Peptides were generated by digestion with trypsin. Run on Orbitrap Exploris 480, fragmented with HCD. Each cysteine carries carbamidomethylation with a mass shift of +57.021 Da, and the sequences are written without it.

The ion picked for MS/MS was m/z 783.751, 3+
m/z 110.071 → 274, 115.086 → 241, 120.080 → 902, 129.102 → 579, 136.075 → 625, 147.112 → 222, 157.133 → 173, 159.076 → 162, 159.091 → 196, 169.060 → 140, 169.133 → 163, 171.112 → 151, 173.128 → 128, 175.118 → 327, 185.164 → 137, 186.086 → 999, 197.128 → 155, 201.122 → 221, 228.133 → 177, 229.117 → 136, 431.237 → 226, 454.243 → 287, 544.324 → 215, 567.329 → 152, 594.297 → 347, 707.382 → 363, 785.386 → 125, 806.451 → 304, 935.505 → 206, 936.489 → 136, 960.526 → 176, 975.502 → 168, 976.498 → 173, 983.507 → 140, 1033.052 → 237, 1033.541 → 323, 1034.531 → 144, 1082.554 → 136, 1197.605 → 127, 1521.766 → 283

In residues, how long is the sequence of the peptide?
20 amino acid residues.

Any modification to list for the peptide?
No, there is none to report.

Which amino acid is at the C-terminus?
R = arginine.

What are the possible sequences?
ANVPPVHLPEVNFEVLYQQR
P(correct): 99%

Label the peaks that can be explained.
175.118 [y1], 431.237 [y3], 594.297 [y4], 707.382 [y5], 806.451 [y6], 1082.554 [y8], 1521.766 [y12], 1033.052 [y17²⁺], 186.086 [b2], 975.502 [y16-H2O²⁺], 169.060 [b2-NH3], 169.133 [VP-CO internal], 197.128 [VP internal], 201.122 [EV-CO internal], 229.117 [EV internal], 544.324 [PPVHL internal], 110.071 [H immonium], 120.080 [F immonium], 136.075 [Y immonium]

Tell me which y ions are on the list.
y1, y3, y4, y5, y6, y8, y12 and y17.

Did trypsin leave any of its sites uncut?
Missed sites: 0.